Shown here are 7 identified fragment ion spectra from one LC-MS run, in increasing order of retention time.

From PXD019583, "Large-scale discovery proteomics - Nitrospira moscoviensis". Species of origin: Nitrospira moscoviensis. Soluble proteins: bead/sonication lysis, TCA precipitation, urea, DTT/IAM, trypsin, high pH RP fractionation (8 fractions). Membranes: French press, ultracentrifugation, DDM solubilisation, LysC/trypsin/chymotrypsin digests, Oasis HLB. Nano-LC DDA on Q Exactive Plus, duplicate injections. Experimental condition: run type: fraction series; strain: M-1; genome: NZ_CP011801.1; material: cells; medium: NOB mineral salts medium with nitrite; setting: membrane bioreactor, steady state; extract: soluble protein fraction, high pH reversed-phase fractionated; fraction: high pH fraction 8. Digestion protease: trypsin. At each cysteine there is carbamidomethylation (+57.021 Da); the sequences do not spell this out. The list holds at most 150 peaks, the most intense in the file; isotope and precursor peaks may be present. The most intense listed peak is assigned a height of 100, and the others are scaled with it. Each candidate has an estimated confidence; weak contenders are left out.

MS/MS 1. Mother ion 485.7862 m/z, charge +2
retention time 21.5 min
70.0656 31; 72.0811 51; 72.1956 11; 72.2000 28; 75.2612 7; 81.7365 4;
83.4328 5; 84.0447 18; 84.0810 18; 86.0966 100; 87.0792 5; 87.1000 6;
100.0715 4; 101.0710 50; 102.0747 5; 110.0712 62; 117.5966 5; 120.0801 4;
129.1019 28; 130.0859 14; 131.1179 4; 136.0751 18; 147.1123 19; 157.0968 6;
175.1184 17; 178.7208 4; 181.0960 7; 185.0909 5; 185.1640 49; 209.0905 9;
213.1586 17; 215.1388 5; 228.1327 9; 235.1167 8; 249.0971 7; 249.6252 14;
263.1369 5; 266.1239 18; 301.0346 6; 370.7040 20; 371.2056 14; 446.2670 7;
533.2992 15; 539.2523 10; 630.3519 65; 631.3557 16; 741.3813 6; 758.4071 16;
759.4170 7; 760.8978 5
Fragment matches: 86.0966: immonium L/I; 630.3519: y6+; 72.0811: immonium V; 101.0710: immonium Q; 185.1640: a2+; 70.0656: immonium P; 370.7040: y7-H2O++; 84.0447: immonium Q-NH3; 175.1184: y1+; 213.1586: b2+; 758.4071: y7+; 631.3557: y6+ iso1; 533.2992: y5+; 371.2056: y7-H2O++ iso1; 228.1327: int VQ; 759.4170: y7+ iso1; 446.2670: y4+; 157.0968: int PS-CO; 741.3813: y7-NH3+; 87.1000: immonium L/I iso1; 185.0909: int PS; 102.0747: immonium Q iso1; 215.1388: int TI
First choice: IVQPSGTIR
How sure: 99%
Elemental formula: C42H75N13O13 | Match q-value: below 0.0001 | From protein: histidine kinase (NITMOv2_0173, A0A0K2G6N9) | Order taken from the database: I1-V2, G6-I8

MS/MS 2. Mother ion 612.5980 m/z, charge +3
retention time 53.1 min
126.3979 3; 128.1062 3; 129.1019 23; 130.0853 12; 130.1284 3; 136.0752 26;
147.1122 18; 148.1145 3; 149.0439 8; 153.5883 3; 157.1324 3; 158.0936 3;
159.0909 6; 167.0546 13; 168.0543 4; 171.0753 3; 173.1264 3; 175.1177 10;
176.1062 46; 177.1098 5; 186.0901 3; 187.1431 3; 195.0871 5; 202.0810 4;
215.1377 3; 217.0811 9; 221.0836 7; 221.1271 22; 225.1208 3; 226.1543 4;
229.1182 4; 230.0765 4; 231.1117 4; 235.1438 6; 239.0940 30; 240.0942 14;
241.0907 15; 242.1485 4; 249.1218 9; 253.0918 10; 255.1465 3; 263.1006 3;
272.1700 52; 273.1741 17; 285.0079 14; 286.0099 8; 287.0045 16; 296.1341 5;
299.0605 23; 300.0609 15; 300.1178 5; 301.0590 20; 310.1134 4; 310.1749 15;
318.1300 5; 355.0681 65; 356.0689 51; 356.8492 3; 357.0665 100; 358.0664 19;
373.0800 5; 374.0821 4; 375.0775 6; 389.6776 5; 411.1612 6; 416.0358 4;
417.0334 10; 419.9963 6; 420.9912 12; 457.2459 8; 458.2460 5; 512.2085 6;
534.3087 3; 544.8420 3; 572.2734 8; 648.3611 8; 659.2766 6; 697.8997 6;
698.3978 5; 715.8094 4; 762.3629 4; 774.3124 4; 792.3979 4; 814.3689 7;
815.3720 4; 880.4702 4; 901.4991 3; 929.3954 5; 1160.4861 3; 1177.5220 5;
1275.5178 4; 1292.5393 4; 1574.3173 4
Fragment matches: 136.0752: immonium Y; 129.1019: y1-H2O+; 221.1271: a2+; 147.1122: y1+; 310.1749: y2+; 130.0853: y1-NH3+; 249.1218: b2+; 457.2459: y3+; 572.2734: y4+; 814.3689: y6+; 659.2766: b6+; 458.2460: y3+ iso1; 929.3954: y7+; 1177.5220: y9+; 1275.5178: y10-NH3+; 1292.5393: y10+; 815.3720: y6+ iso1; 231.1117: b2-H2O+; 148.1145: y1+ iso1; 1160.4861: y9-NH3+
First choice: FTTGHDFTDNQDFYK
How sure: 99%
Elemental formula: C83H110N20O28 | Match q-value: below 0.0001 | From protein: Uncharacterized protein (NITMOv2_1266, A0A0K2G9Z6) | Order taken from the database: F1-T2, T3-H5, F7-T8, N10-Q11

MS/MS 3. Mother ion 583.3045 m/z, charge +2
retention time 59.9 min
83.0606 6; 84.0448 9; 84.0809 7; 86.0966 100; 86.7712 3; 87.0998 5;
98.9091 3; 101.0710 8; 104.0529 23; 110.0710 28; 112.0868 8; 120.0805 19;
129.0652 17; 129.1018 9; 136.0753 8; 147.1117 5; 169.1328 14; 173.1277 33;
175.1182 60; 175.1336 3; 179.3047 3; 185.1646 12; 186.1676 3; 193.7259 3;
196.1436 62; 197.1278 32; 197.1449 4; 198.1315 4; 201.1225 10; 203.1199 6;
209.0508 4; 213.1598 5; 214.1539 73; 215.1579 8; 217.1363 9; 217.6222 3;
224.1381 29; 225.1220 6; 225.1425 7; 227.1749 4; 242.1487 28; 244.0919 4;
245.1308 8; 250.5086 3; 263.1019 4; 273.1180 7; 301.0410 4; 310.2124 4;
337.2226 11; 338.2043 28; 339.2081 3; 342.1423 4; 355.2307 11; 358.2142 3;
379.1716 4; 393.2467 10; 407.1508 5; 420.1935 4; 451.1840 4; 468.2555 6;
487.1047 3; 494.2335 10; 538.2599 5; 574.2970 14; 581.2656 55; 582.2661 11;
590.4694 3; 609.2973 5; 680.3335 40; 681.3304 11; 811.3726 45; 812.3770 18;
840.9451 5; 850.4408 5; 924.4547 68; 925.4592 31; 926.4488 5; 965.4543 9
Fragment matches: 86.0966: immonium L/I; 214.1539: a2+; 924.4547: y8+; 175.1182: y1+; 581.2656: y5+; 811.3726: y7+; 680.3335: y6+; 925.4592: y8+ iso1; 224.1381: b2-H2O+; 242.1487: b2+; 338.2043: b3-NH3+; 104.0529: immonium M; 120.0805: immonium F; 812.3770: y7+ iso1; 574.2970: parent-H2O++; 355.2307: b3+; 681.3304: y6+ iso1; 582.2661: y5+ iso1; 337.2226: b3-H2O+; 494.2335: y4+; 217.1363: int LM-CO; 84.0448: immonium Q-NH3; 112.0868: immonium R-NH3; 245.1308: int LM; 101.0710: a1+; 215.1579: a2+ iso1; 273.1180: y2-NH3+; 225.1425: b2-H2O+ iso1; 225.1220: b2-NH3+; 87.0998: immonium L/I iso1; 407.1508: int SGFD; 263.1019: int FD; 227.1749: int IL; 358.2142: int ILM; 339.2081: b3-NH3+ iso1
First choice: QILMVSGFDR
How sure: 99%
Elemental formula: C51H84N14O15S | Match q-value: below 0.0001 | From protein: Aspartate--tRNA(Asp/Asn) ligase (aspS, A0A0K2GA72) | Order taken from the database: Q1-I2, G7-D9

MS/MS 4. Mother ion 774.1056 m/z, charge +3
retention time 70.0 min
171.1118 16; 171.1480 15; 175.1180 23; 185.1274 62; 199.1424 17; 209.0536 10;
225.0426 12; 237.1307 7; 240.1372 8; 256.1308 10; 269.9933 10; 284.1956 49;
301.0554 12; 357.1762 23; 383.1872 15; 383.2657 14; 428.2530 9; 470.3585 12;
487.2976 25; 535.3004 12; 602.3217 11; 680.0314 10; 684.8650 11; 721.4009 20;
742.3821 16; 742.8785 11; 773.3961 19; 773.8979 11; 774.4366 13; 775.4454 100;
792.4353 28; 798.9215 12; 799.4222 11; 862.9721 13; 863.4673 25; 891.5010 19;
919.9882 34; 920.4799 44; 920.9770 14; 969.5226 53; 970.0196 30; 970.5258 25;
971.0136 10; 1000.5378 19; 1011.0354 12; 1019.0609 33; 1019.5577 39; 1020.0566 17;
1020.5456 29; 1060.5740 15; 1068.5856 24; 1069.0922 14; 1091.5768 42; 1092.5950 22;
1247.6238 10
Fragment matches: 185.1274: b2+; 969.5226: y17++; 284.1956: b3+; 1019.5577: y18++ iso1; 919.9882: y16++; 1019.0609: y18++; 970.0196: y17++ iso1; 487.2976: y4+; 863.4673: y15++ iso1; 970.5258: y17++ iso2; 1068.5856: y19++; 175.1180: y1+; 1000.5378: y9+; 199.1424: int VV; 1020.0566: y18++ iso2; 171.1118: int AV; 742.3821: y13++; 171.1480: int VV-CO; 1069.0922: y19++ iso1; 383.2657: b4+; 862.9721: y15++; 798.9215: y14++; 684.8650: y12++; 602.3217: y5+; 742.8785: y13++ iso1; 799.4222: y14++ iso1
First choice: AIVVVNKIDRPDAVIDDVVNR
How sure: 90%
Elemental formula: C101H174N30O32 | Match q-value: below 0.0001 | From protein: Large ribosomal subunit assembly factor BipA (bipA, A0A0K2GJ89) | Order taken from the database: A1-I2, R10-D12, A13-D16, V18-N20

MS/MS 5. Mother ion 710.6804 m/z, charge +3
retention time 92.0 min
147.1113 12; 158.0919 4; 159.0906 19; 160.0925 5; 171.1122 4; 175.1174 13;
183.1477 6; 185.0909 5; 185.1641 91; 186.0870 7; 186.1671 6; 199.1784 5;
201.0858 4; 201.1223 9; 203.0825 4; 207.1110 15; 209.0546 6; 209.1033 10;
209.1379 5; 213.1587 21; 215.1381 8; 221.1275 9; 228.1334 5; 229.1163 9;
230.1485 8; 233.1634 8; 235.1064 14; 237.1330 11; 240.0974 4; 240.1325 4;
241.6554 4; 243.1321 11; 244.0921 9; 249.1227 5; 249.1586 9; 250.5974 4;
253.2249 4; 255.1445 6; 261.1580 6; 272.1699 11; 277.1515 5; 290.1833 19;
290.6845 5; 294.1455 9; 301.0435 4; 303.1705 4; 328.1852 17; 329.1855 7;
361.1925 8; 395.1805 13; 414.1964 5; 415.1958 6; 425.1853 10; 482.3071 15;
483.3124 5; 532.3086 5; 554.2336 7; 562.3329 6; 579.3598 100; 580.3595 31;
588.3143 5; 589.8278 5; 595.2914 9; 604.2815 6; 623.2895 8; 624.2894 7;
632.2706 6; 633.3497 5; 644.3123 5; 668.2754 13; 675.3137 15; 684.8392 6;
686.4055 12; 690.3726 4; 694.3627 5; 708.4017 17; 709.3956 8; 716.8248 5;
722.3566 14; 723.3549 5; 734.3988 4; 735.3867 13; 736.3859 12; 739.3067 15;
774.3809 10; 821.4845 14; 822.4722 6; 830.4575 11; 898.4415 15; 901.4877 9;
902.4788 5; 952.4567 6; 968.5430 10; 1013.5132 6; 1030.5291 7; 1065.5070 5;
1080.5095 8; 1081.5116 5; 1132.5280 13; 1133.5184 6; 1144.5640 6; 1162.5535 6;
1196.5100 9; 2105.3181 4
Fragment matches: 185.1641: a2+; 213.1587: b2+; 159.0906: immonium W; 328.1852: b3+; 739.3067: y6+; 668.2754: y5+; 1132.5280: y10-CH4SO+; 395.1805: int WAH; 147.1113: y1+; 774.3809: y7-CH4SO+; 425.1853: y3+; 1196.5100: y10+; 294.1455: y2+; 230.1485: y2-CH4SO+; 329.1855: b3+ iso1; 554.2336: y4+; 415.1958: int DIW; 186.1671: a2+ iso1; 1065.5070: parent++; 414.1964: int VANE; 716.8248: y12++; 160.0925: immonium W iso1
First choice: VIDIWAHVTEQVANEMM(ox)K
How sure: 95%
Elemental formula: C93H148N24O29S2 | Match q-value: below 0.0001 | From protein: DNA-directed RNA polymerase subunit beta' (rpoC, A0A0K2G9J9) | Order taken from the database: V1-I2, I4-A6, H7-V8, T9-V12
Looks chimeric with: KMAVSAFYYTFLEPPIPR (3+), giving 175.1174: y1+; 272.1699: y2+; 482.3071: y4+; 579.3598: y5+; 588.3143: b6+; 708.4017: y6+; 821.4845: y7+; 898.4415: b8+; 968.5430: y8+; 1162.5535: b10+

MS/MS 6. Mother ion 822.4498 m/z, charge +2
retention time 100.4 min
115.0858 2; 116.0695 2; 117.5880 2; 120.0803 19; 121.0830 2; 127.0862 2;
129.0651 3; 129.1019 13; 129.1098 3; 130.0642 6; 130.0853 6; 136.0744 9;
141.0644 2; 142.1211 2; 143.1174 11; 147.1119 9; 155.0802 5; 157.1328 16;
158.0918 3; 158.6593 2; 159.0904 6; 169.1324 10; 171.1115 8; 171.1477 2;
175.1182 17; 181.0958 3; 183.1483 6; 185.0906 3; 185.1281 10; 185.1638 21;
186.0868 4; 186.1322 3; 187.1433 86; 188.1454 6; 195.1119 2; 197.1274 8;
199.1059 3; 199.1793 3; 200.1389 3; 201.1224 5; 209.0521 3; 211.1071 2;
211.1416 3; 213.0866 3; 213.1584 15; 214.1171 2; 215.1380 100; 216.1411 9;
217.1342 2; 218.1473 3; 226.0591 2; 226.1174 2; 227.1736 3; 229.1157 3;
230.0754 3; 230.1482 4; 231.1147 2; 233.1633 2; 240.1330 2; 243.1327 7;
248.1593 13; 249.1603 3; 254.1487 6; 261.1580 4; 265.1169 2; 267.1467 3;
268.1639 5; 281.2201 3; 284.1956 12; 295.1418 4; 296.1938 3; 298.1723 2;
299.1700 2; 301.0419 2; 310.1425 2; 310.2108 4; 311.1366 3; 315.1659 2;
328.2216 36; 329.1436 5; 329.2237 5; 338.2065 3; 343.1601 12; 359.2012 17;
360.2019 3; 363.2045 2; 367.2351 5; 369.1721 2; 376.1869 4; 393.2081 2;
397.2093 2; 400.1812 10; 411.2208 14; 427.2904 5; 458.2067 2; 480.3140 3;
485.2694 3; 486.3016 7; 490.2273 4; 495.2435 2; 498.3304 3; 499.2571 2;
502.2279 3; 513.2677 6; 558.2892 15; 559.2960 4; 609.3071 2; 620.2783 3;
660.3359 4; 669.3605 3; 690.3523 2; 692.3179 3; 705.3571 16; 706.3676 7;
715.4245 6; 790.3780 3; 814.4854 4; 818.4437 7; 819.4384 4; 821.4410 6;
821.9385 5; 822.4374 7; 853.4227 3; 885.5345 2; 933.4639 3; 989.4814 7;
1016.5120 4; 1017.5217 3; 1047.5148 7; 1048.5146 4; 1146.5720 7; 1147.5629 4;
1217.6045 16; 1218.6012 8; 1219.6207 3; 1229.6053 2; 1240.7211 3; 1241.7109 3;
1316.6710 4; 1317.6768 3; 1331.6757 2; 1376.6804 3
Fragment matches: 215.1380: b2+; 187.1433: a2+; 328.2216: b3+; 185.1638: int LV-CO; 120.0803: immonium F; 705.3571: y5+; 1217.6045: y10+; 213.1584: int LV; 558.2892: y4+; 411.2208: y3+; 129.1019: y1-H2O+; 248.1593: y2+; 343.1601: int NDI; 284.1956: int LVA; 143.1174: int VA-CO; 400.1812: int AVND; 147.1119: y1+; 136.0744: immonium Y; 216.1411: b2+ iso1; 197.1274: b2-H2O+; 1218.6012: y10+ iso1; 171.1115: int VA; 1146.5720: y9+; 818.4437: y6+; 1047.5148: y8+; 188.1454: a2+ iso1; 130.0853: y1-NH3+; 427.2904: b4+; 329.1436: int VND; 329.2237: b3+ iso1; 201.1224: int DI-CO; 295.1418: int FF; 1048.5146: y8+ iso1; 559.2960: y4+ iso1; 490.2273: int NDIF; 261.1580: int IF; 230.1482: y2-H2O+; 1316.6710: y11+; 376.1869: int DIF; 310.2108: b3-H2O+; 229.1157: int DI; 199.1793: int IL-CO; 311.1366: int FY; 933.4639: y7+; 230.0754: int ND; 267.1467: int FF-CO; 227.1736: int IL; 1317.6768: y11+ iso1; 249.1603: y2+ iso1; 480.3140: b5-H2O+; 498.3304: b5+; 214.1171: int VN; 233.1633: int IF-CO; 393.2081: y3-H2O+; 609.3071: y10++; 265.1169: int YT; 458.2067: int FFY; 121.0830: immonium F iso1
First choice: TILVAVNDIFFYTK
How sure: 99%
Elemental formula: C80H122N16O21 | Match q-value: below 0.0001 | From protein: Response regulatory domain-containing protein (NITMOv2_0945, A0A0K2G929) | Order taken from the database: T1-I2

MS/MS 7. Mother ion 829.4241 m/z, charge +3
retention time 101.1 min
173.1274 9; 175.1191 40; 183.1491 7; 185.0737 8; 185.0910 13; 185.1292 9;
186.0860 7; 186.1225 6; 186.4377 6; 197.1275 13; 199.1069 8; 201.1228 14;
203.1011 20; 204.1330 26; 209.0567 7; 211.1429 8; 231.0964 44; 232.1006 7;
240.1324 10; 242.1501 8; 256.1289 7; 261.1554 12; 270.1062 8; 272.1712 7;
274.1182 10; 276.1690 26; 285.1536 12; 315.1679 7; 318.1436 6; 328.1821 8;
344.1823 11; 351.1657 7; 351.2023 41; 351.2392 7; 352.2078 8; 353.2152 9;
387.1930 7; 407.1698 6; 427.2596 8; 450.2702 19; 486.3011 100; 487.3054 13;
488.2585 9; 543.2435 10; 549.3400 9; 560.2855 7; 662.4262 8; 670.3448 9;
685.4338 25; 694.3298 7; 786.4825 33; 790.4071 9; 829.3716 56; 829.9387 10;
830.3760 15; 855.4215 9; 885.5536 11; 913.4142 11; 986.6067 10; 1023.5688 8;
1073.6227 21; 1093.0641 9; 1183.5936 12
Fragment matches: 351.2023: y3+; 204.1330: y2+; 276.1690: b2+; 450.2702: y4+; 1183.5936: y10+; 855.4215: b14++; 549.3400: y5+; 662.4262: y6+; 352.2078: y3+ iso1; 1023.5688: y9+; 186.1225: y2-H2O+
First choice: FKQGDELKEEVCFVDIVVFGK
How sure: 90%
Elemental formula: C114H176N26O34S | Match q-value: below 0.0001 | From protein: Single-stranded DNA-binding protein (ssb, A0A0K2G806) | Order taken from the database: F1-K2, Q3-V11, F13-V14, G20-K21